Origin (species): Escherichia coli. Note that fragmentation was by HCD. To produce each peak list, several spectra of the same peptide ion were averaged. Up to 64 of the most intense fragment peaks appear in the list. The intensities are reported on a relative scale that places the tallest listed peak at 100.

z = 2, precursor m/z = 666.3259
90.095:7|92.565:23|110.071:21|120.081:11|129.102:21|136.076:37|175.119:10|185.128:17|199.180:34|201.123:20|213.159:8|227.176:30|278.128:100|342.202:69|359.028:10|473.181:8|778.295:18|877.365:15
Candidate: LLDIVC[+57.0215]GAPN[+0.9840]CR - 99%
Molecular formula: C55H94N16O18S2; Explained intensity: 64%; Order taken from the database: C6-N10
Fragment matches:
y1 175.119
a2 199.180
internal IV 213.159
b2 227.176
y2 278.128
b3 342.202
y4-NH3 473.181
y7 778.295
y8 877.365